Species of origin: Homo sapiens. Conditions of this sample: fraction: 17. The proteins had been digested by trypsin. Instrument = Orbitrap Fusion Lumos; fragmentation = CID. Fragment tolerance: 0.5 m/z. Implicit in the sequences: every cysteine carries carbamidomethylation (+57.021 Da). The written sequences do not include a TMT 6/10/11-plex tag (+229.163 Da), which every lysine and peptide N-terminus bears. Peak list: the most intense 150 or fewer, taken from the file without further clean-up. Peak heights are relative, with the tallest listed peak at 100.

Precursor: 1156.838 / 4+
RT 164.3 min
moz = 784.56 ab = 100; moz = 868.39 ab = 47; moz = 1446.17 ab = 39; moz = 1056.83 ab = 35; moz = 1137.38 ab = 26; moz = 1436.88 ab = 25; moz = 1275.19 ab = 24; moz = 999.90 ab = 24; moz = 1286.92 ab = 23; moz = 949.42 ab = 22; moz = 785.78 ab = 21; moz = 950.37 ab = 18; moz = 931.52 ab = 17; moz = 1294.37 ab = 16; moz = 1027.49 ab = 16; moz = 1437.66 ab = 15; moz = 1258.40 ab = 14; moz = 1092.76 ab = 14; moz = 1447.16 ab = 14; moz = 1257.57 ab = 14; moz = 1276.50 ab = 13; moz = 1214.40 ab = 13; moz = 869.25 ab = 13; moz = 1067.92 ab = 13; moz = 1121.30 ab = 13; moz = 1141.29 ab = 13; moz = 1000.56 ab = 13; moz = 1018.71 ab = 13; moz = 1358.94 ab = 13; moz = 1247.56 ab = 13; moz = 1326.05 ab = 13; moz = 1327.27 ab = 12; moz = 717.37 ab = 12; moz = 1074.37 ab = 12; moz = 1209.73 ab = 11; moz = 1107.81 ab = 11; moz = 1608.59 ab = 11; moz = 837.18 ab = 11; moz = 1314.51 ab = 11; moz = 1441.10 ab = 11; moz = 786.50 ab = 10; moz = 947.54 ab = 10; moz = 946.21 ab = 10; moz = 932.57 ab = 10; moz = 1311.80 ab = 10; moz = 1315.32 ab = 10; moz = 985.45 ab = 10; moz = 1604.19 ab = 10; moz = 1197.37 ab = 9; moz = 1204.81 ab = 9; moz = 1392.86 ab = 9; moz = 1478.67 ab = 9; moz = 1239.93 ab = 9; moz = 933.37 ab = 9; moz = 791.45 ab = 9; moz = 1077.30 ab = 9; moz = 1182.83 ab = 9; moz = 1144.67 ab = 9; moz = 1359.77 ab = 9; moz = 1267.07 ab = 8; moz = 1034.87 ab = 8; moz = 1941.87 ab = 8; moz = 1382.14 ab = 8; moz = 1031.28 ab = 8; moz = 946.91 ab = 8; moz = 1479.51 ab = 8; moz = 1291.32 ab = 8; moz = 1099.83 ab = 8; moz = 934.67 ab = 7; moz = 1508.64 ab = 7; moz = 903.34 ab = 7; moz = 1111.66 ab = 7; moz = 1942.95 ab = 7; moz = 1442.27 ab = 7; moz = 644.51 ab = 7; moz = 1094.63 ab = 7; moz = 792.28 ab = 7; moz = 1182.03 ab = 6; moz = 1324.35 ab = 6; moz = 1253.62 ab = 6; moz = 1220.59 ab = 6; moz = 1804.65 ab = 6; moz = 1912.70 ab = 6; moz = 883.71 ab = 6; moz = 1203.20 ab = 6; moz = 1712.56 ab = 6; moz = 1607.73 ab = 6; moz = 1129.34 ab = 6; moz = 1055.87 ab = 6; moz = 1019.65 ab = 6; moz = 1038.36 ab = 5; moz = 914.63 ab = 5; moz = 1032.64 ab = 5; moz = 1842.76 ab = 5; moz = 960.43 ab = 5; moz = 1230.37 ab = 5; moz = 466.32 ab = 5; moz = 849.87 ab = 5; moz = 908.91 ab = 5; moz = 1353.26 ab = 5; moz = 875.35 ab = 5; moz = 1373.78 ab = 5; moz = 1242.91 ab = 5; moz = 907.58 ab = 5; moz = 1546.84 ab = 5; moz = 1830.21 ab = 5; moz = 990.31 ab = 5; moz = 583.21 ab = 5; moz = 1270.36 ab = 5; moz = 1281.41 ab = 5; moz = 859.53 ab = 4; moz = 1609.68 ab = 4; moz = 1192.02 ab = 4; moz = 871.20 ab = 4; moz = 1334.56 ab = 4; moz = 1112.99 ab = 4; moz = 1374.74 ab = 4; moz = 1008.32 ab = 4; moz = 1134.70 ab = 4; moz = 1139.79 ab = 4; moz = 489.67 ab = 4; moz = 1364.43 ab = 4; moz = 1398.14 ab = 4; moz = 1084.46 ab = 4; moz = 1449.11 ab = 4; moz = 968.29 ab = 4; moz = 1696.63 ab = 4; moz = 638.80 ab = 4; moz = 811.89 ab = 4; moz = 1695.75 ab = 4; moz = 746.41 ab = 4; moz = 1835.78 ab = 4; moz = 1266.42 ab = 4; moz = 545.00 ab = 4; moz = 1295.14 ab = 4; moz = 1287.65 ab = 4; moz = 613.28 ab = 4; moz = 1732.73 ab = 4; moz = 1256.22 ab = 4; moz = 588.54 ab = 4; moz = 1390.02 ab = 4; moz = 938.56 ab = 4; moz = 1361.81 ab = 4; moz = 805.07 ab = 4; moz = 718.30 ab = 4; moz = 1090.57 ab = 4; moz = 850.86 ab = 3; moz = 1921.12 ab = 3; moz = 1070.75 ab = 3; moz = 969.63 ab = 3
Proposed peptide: DIWFGTPEGEFVSM(+15.99)GVISDGNSYGVPDDLLYSFPVVIK, good
Modifications: oxidation on M14; Calculated mass: 4623.3177 Da
Peak assignments: 784.56 (y5); 868.39 (y13(2+)); 1446.17 (b25(2+)); 1436.88 (b25-H2O(2+)); 949.42 (b6); 931.52 (y6); 1027.49 (y16(2+)); 1257.57 (y21(2+)); 1214.40 (y20(2+) or b9-H2O); 1000.56 (y7-H2O); 1018.71 (y7); 1314.51 (y22(2+)); 946.21 (y15(2+)); 932.57 (y6 13C); 791.45 (b4); 1508.64 (b11); 1607.73 (b12); 1019.65 (y7 13C)